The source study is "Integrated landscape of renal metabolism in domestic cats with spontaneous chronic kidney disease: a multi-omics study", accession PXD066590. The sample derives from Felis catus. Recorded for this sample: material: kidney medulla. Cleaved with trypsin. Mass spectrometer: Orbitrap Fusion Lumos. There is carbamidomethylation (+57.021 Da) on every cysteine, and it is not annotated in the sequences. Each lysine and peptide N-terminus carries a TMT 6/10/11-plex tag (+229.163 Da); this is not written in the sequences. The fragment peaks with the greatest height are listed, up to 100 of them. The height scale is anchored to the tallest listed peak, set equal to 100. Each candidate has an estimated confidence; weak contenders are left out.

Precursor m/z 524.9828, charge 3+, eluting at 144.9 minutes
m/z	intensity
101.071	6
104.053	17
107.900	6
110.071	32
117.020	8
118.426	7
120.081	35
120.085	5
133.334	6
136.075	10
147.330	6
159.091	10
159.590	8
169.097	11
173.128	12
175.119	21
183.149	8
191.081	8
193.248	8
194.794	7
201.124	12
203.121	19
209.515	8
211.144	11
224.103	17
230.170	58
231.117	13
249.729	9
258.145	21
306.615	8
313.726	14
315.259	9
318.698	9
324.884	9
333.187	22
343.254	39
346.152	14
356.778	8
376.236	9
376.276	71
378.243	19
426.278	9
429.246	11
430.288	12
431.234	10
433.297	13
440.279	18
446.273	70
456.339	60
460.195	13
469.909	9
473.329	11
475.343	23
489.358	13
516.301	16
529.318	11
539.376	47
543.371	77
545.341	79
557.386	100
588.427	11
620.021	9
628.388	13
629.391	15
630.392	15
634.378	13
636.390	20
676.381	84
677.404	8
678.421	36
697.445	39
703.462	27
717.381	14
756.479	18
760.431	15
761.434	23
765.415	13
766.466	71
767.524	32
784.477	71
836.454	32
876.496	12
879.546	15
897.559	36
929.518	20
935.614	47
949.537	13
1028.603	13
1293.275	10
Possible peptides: {"LLSPGSLMVLSAR": "99%"}
Theoretical neutral mass: 1571.9272 Da | Source protein: Sepiapterin reductase (SPR, A0ABI7XKL8) | Location: 36-48 | Species: Felis catus | Measured neutral mass: 1571.927 Da | Residues whose order the peaks leave open: P4-G5, S11-A12
Identified fragments: 175.12 [y1]; 333.19 [y3]; 446.27 [y4]; 545.34 [y5]; 676.38 [y6]; 876.50 [y8]; 343.25 [b1]; 456.34 [b2]; 543.37 [b3]; 697.45 [b5]; 784.48 [b6]; 897.56 [b7]; 1028.60 [b8]; 429.25 [y4-NH3]; 766.47 [b6-H2O]; 879.55 [b7-H2O]; 315.26 [a1]; 756.48 [a6]; 258.15 [GSL internal]; 431.23 [SLMV internal]; 104.05 [imm(M)]; 230.17 [intact tag]